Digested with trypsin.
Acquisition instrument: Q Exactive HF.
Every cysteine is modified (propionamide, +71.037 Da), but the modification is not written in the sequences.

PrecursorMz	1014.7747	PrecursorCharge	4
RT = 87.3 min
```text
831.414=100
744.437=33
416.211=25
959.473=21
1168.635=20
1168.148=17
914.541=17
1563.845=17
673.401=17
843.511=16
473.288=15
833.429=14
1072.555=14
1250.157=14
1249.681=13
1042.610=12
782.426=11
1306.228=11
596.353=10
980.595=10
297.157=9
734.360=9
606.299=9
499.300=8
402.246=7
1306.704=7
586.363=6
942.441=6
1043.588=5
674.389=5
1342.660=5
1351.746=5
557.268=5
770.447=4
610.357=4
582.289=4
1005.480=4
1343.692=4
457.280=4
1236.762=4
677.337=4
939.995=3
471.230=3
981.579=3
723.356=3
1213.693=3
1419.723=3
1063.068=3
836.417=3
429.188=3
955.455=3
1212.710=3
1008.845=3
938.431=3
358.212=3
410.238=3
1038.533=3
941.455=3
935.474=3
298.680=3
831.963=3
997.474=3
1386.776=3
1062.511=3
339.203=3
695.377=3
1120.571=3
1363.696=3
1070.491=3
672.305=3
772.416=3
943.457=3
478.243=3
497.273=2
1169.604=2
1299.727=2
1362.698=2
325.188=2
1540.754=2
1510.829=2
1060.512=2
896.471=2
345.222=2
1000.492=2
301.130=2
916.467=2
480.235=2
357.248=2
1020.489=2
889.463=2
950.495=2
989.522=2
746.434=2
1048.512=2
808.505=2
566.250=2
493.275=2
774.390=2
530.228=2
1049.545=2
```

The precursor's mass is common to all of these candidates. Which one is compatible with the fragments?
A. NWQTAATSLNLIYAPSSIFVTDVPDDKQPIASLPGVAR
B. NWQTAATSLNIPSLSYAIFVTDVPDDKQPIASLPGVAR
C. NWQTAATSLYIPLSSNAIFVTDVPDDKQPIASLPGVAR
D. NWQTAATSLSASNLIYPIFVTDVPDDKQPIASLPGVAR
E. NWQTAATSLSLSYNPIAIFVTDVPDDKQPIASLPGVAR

Answer: D
Ion types: b and y; matched: 18 for A, 18 for B, 18 for C, 22 for D and 19 for E.

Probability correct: 0.90
Peak assignments:
301.130  b2
325.188  internal-PGVA
339.203  internal-QPI
345.222  y3
358.212  internal-PIF
402.246  y4
410.238  internal-QPIA
429.188  b3
457.280  internal-PIFV
499.300  y5
530.228  b4
610.357  y12-NH3(2+)
672.305  b6
770.447  y8
782.426  y15(2+)
831.963  y16(2+)
889.463  y17(2+)
939.995  y18(2+)
955.455  b9-H2O
980.595  y10
989.522  y19(2+)
1060.512  b10
1063.068  y20(2+)
1168.148  y22(2+)
1236.762  y12
1249.681  y23(2+)
1306.228  y24(2+)
1351.746  y13
1540.754  b15-H2O
1563.845  y15